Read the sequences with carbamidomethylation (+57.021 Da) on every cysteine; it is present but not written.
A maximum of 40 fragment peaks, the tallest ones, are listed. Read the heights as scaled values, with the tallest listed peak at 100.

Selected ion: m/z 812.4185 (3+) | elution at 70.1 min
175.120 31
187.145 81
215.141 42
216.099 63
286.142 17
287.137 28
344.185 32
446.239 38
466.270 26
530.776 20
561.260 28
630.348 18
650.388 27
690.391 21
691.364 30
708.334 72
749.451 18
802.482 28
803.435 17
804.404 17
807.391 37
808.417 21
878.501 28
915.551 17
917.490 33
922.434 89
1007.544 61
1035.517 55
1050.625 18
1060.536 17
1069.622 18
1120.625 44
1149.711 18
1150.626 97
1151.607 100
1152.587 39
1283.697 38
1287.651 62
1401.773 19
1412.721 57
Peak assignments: 175.120 -> y1 +R, 446.239 -> y4 +AAE, 561.260 -> y5 +D, 708.334 -> y6 +F, 922.434 -> y8 +DV, 1035.517 -> y9 +L, 804.404 -> b7, 917.490 -> b8 +L, 1287.651 -> b12, 287.137 -> y2-NH3
Possible identities:
  (fo)-QAPQTIHLPSGEILDVFDAAER	very low, 35%

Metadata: Species of origin: Homo sapiens. Experimental condition: material: kidney biopsy, formalin-fixed paraffin-embedded; clinical group: focal segmental glomerulosclerosis (children). The peptides result from digestion with trypsin. The peptide ions were fragmented by HCD; the mass spectrometer was Q Exactive HF.